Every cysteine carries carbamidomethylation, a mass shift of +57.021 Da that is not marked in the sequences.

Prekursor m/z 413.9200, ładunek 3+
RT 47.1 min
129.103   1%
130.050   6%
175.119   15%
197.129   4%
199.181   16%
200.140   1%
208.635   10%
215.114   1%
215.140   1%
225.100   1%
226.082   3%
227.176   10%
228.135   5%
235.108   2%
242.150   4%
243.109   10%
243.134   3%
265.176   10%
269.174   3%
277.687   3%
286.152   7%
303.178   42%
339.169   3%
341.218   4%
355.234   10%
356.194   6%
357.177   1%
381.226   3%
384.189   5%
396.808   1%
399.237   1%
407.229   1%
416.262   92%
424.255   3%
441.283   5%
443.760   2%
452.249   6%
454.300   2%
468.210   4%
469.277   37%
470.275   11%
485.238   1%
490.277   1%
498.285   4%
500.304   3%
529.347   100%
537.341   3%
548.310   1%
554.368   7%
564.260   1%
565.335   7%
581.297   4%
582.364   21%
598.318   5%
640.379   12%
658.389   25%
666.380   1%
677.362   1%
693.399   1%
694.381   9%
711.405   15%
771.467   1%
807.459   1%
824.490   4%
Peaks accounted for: 175.119 (y1) | 303.178 (y2) | 416.262 (y3) | 208.635 (y3^2) | 529.347 (y4) | 265.176 (y4^2) | 658.389 (y5) | 771.467 (y6) | 227.176 (b2) | 355.234 (b3) | 469.277 (b4) | 582.364 (b5) | 711.405 (b6) | 824.490 (b7) | 286.152 (y2-17) | 399.237 (y3-17) | 640.379 (y5-18) | 498.285 (y8-18^2) | 452.249 (b4-17) | 565.335 (b5-17) | 693.399 (b6-18) | 694.381 (b6-17) | 807.459 (b7-17) | 199.181 (a2) | 441.283 (a4) | 554.368 (a5) | 200.140 (int. NL-28) | 215.114 (int. QN-28) | 215.140 (int. LE-28) | 228.135 (int. NL) | 242.150 (int. LQ) | 243.109 (int. QN) | 243.134 (int. LE) | 339.169 (int. NLE-18) | 356.194 (int. LQN) | 357.177 (int. NLE) | 485.238 (int. QNLE)
Candidate: LLQNLEILQR
Confidence: almost certain
Formula: C55H98N16O16
Bonds covered: 8 of 9
Source protein: Oxysterol-binding protein-related protein 6 (OSBPL6, Q9BZF3)
Protein's organism: Homo sapiens
Neutral mass: 1238.738 Da

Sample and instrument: Organism: Homo sapiens. The peptides result from digestion with trypsin. Spectra were acquired by HCD fragmentation.